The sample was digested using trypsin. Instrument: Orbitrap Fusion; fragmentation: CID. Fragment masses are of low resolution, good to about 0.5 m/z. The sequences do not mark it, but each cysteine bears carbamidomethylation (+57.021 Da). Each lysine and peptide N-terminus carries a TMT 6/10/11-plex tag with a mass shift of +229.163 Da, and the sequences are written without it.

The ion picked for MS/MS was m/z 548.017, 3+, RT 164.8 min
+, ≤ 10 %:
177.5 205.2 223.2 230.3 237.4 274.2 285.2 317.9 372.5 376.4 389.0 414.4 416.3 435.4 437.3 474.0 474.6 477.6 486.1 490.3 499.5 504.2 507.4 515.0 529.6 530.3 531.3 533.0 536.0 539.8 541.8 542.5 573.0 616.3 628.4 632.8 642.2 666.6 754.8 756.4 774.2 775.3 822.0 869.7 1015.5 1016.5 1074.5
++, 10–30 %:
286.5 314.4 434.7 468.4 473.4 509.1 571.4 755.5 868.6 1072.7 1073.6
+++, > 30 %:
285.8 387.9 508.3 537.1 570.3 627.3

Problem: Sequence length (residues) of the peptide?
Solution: A total of 11 residues.

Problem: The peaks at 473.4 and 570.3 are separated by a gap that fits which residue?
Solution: Difference 96.9, in line with proline (P) (residue mass 97.1).

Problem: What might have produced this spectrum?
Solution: AIIDLLFGPPK (prob. 99%)

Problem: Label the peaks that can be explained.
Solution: 237.4 (y2++); 285.8 (y3++); 314.4 (y4++); 376.4 (y1+); 387.9 (y5++); 434.7 (b6++); 473.4 (y2+); 508.3 (b7++); 537.1 (b8++); 570.3 (y3+); 571.4 (y3+ 13C); 627.3 (y4+); 628.4 (y4+ 13C); 642.2 (b4+); 755.5 (b5+); 756.4 (b5+ 13C); 868.6 (b6+); 869.7 (b6+ 13C); 1015.5 (b7+); 1016.5 (b7+ 13C); 1072.7 (b8+); 1073.6 (b8+ 13C)